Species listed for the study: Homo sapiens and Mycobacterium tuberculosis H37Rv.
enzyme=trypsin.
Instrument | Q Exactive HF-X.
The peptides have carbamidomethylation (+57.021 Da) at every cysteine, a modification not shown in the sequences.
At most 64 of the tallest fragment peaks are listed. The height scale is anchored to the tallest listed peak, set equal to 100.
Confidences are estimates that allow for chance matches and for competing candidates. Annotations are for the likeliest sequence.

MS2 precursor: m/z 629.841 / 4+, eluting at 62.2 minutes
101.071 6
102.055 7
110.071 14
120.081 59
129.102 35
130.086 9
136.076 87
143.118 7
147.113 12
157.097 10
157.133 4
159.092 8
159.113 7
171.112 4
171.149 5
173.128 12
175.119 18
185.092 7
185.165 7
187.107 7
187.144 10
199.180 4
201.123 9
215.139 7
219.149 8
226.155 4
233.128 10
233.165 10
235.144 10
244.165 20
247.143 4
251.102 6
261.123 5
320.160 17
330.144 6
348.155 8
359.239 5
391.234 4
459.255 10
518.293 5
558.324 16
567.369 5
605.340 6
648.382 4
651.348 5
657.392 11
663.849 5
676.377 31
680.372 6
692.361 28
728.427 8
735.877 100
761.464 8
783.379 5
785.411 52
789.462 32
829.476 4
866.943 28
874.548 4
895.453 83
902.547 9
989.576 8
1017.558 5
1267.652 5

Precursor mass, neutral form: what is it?
2515.335 Da, obtained as 4 × (m/z − 1.00728).

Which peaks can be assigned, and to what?
136.076  imm(Y)
129.102  y1-H2O
789.462  b7
676.377  b6
244.165  y2
558.324  y5
147.113  y1
657.392  y6
459.255  y4
130.086  y1-NH3
902.547  b8
348.155  SPY internal
989.576  b9
728.427  y7
761.464  a7
605.340  b5
330.144  SPY-H2O internal
1017.558  y10
1267.652  y12
226.155  y2-H2O
829.476  y8
874.548  a8
648.382  a6

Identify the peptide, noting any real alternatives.
RYTIAALLSPYSYSTTAVVTNPK
Chance of being right: 0.99

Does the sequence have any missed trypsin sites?
The enzyme failed to cut after R1, giving a count of 1.